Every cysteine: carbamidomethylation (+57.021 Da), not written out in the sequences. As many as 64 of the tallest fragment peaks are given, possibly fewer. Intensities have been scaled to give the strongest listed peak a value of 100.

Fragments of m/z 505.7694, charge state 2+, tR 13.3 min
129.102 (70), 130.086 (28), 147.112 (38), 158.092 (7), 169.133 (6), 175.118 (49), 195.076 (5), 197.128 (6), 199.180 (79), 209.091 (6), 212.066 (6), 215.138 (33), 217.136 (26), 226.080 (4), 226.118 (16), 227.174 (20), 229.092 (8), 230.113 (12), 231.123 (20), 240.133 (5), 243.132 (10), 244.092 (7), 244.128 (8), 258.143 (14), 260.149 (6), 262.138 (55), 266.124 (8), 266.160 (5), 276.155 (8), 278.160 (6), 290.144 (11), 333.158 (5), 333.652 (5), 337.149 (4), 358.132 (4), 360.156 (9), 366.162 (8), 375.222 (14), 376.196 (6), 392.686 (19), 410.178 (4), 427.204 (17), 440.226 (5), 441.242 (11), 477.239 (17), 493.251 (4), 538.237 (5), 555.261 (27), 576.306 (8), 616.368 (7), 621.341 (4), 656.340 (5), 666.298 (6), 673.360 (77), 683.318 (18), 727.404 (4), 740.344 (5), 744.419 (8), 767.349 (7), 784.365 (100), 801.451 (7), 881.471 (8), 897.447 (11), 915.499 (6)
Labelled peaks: 175.118 (y1 +R), 290.144 (y2 +D), 427.204 (y3 +H), 555.261 (y4 +Q), 683.318 (y5 +Q), 784.365 (y6 +T), 392.686 (y6^2), 897.447 (y7 +I), 227.174 (b2 +LI), 158.092 (y1-17), 410.178 (y3-17), 538.237 (y4-17), 666.298 (y5-17), 333.158 (y5-18^2), 333.652 (y5-17^2), 440.226 (y7-18^2), 199.180 (a2)
Assignment: LITQQHDR (high)
Mods: none | Monoisotopic mass: 1009.5305 Da | Precursor error: -6.2 ppm | Explained intensity: 38% | Bonds covered: 7 of 7 | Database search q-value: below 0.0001 | Protein: GRIP and coiled-coil domain-containing protein 1 (Gcc1, Q9D4H2) | Measured neutral mass: 1009.524 Da
Likely interfering peptide: LENNENKPVTNSR [z=3] - 243.132 (b2), 477.239 (y4), 576.306 (y5), 673.360 (y6), 801.451 (y7), 915.499 (y8)

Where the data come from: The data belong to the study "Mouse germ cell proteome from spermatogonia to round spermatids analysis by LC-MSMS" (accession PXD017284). The sample was prepared from Mus musculus. Conditions of this sample: material: male germ cells; fraction: fraction 1. Digestion of the proteins employed trypsin. The mass spectrometer used was Q Exactive HF, with HCD as the fragmentation method.